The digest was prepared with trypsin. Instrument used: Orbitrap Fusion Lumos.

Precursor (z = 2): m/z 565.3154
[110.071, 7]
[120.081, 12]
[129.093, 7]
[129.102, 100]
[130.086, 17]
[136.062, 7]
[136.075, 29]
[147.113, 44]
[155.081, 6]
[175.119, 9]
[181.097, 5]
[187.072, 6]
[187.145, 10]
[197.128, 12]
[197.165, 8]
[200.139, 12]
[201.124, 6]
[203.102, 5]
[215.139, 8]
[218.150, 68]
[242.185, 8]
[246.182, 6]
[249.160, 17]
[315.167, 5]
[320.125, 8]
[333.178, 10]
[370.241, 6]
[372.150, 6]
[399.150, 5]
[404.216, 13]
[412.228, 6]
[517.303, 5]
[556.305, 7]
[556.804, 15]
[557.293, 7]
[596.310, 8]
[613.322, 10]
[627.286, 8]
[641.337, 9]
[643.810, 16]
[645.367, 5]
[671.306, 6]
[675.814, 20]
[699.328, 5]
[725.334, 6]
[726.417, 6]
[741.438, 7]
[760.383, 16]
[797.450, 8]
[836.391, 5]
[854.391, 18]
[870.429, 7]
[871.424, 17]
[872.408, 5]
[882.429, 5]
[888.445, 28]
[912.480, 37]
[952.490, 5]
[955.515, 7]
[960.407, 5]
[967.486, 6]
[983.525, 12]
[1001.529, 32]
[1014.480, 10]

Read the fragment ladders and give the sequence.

The precursor at m/z 565.3154, charge 2+, has a neutral mass of 1128.616 Da.

Start at 19.018 (water plus a proton) and follow the y series from the C-terminus:
y1 147.113: +128.095 = K
y2 218.150: +71.037 = A
y3 333.178: +115.028 = D
y4 404.216: +71.038 = A
y5 517.303: +113.087 = L/I
y7 760.383: +243.080 = perhaps D + Q, or E + N (order unknown)
y8 888.445: +128.062 = Q
y9 1001.529: +113.084 = L/I
From the last y ion up to MH+: 128.09 = K

With a proton (1.007) as the starting point, the b ladder from the N-terminus reads:
b2 242.185: +241.178 = perhaps K + L/I (order unknown)
b3 370.241: +128.056 = Q
b5 613.322: +243.081 = perhaps D + Q, or E + N, or G + W (order unknown)
b6 726.417: +113.095 = L/I
b7 797.450: +71.033 = A
b8 912.480: +115.030 = D
b9 983.525: +71.045 = A
The whole peptide (MH+ - H2O) lies 128.09 above the last b ion, matching K

The steps fix KLQ[243.081]LADAK, where a mass stands for residues that they leave open. L is written for L/I.

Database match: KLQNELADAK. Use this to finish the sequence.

243.081 Da is NE, whose residues add up to 243.086.
Its calculated mass is 1128.614 Da, and the precursor gives 1128.616.

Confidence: firm, 99%
Peak annotations: 147.113 y1; 218.150 y2; 333.178 y3; 404.216 y4; 517.303 y5; 760.383 y7; 888.445 y8; 1001.529 y9; 242.185 b2; 370.241 b3; 613.322 b5; 726.417 b6; 797.450 b7; 912.480 b8; 983.525 b9; 129.102 y1-H2O; 130.086 y1-NH3; 200.139 y2-H2O; 201.124 y2-NH3; 315.167 y3-H2O; 870.429 y8-H2O; 871.424 y8-NH3; 596.310 b5-NH3; 556.305 precursor-H2O^2+; 556.804 precursor-NH3^2+; 187.072 int. AD; 372.150 int. QNE